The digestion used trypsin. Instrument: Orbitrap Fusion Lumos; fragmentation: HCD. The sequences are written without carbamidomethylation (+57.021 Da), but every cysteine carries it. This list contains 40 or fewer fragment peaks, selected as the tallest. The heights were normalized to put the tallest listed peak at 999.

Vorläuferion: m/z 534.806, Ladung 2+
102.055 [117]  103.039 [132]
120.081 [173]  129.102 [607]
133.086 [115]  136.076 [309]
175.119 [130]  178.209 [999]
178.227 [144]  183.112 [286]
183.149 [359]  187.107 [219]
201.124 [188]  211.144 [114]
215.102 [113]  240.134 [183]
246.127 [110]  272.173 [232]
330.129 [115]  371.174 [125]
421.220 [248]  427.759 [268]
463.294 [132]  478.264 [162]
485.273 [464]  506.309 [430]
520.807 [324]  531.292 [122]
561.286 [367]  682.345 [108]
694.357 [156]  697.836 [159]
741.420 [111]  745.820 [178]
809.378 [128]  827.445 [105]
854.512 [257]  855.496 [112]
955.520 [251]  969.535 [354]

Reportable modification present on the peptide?
The answer is no.

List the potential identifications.
VDIIQDLPR
Confidence: 95%

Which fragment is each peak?
175.119	y1
187.107	a2
215.102	b2
272.173	y2
427.759	y7^2
485.273	y8^2
741.420	y6
854.512	y7
969.535	y8

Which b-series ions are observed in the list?
b2.

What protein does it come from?
Titin (TTN, F7FBM0), residues 20009 to 20017.

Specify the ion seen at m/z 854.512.
m/z 854.512 is labelled y7, which refers to the last 7 residues (IIQDLPR), charge 1+.

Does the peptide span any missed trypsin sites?
Zero.